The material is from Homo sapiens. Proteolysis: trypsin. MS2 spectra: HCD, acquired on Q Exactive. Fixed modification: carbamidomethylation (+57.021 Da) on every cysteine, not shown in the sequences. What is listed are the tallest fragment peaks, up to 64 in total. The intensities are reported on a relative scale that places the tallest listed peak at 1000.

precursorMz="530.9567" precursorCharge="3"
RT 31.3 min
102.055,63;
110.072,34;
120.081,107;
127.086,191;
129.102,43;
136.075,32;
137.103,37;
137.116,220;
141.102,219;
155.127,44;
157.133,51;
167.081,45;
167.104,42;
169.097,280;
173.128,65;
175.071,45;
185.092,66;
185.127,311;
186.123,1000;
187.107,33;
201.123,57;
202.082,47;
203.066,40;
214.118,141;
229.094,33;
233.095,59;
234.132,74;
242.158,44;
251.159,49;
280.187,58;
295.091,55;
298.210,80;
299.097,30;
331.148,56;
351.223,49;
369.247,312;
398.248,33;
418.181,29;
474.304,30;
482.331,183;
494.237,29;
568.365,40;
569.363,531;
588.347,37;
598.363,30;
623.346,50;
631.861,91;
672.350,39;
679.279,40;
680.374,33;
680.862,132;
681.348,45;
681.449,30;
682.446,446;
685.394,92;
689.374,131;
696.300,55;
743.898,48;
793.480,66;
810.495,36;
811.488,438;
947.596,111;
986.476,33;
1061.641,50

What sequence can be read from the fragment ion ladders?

In neutral form, the 3+ precursor at m/z 530.9567 has a mass of 1589.848 Da.

Starting from water plus a proton (19.018), the y series reads from the C-terminus:
y1 185.127: +166.109 = R(+10.01)
y2 298.210: +113.083 = L/I
y3 369.247: +71.037 = A
y4 482.331: +113.084 = L/I
y5 569.363: +87.032 = S
y6 682.446: +113.083 = L/I
y7 811.488: +129.042 = E
y8 947.596: +136.108 = K(+8.01)
y9 1061.641: +114.045 = N
Interval from the last y ion to the full peptide (MH+): 529.21 = a gap, left open

Putting the steps together: <529.21>NK[Label:13C(6)15N(2)]ELSLALR[Label:13C(6)15N(4)]. This is not a full sequence. Mass does not tell L from I, so L stands for either.

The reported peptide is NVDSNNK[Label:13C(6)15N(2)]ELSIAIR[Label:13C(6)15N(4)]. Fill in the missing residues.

NVDSN accounts for the 529.21 gap (calc. 529.213).
The whole peptide comes to 1589.849 Da, against 1589.848 measured.

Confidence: 99%
Marked peaks:
* 102.055 = immonium E
* 173.128 = LS-CO internal
* 175.071 = DS-CO internal
* 185.127 = y1
* 186.123 = a2
* 201.123 = LS internal
* 202.082 = SN internal
* 203.066 = DS internal
* 214.118 = b2
* 229.094 = NN internal
* 251.159 = NK[Label:13C(6)15N(2)] internal
* 298.210 = y2
* 369.247 = y3
* 474.304 = y8 2+
* 482.331 = y4
* 569.363 = y5
* 588.347 = y10 2+
* 623.346 = y11-NH3 2+
* 631.861 = y11 2+
* 680.374 = y12-H2O 2+
* 680.862 = y12-NH3 2+
* 682.446 = y6
* 689.374 = y12 2+
* 793.480 = y7-H2O
* 811.488 = y7
* 947.596 = y8
* 1061.641 = y9